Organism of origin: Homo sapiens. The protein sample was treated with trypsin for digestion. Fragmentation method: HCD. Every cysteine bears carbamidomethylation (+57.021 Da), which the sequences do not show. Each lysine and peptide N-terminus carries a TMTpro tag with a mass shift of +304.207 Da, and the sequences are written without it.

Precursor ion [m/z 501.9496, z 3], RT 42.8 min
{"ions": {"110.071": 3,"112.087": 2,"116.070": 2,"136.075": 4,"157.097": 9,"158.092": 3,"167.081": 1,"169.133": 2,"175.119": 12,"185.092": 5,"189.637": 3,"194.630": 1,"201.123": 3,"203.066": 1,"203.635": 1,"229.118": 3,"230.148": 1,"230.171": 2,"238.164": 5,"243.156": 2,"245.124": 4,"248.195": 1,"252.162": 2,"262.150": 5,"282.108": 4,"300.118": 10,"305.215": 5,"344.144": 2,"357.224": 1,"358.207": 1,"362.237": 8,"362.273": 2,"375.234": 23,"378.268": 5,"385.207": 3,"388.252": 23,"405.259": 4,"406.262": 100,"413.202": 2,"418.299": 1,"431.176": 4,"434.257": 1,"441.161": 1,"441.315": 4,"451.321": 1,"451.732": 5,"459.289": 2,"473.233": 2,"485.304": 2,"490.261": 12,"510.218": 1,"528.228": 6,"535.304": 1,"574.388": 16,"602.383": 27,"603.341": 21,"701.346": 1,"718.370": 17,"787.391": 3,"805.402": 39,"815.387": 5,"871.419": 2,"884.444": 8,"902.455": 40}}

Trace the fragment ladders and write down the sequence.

In neutral form, the 3+ precursor at m/z 501.9496 has a mass of 1502.827 Da.

y series, C-terminal residue first, counted from water plus a proton (19.018):
y1 175.119: +156.101 = R
y2 262.150: +87.031 = S
y3 375.234: +113.084 = L/I
y4 490.261: +115.027 = D
y5 603.341: +113.080 = L/I
y6 718.370: +115.029 = D
y7 805.402: +87.032 = S
y8 902.455: +97.053 = P
Spacing between the final y ion and MH+: 601.38 = residues not identified by this step

Stepping through the b ions from the N-terminus, beginning from a proton (1.007):
b1 406.262: +405.255 = T with the terminal +304.21
b3 602.383: +196.121 = perhaps P + V (order unknown)

Putting the steps together: T[196.121]PSDLDLSR. This is not a full sequence. L stands for leucine or isoleucine, which have the same mass.

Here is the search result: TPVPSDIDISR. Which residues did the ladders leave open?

PV accounts for the 196.121 gap (calc. 196.121).
Its calculated mass is 1502.827 Da, and the precursor gives 1502.827.

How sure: 0.99
Peak annotations: b1 (406.262), y8 (902.455), y7 (805.402), b3 (602.383), y3 (375.234), y5 (603.341), y6 (718.370), a3 (574.388), y4 (490.261), y1 (175.119), internal PSD (300.118), internal PS-CO (157.097), y8-H2O (884.444), internal PSDID (528.228), internal PS (185.092), y8++ (451.732), a1 (378.268), cleaved tag (305.215), y2 (262.150), y2-NH3 (245.124), internal PSD-H2O (282.108), internal SDID (431.176), internal IS (201.123), y7-H2O (787.391), y1-NH3 (158.092), internal DI (229.118), b2-H2O (485.304), internal DID (344.144), y4-NH3 (473.233), imm(R-NH3) (112.087), internal PSDI (413.202), y3-H2O (357.224), internal SD (203.066), y3-NH3 (358.207), internal PS-H2O (167.081), y6-NH3 (701.346)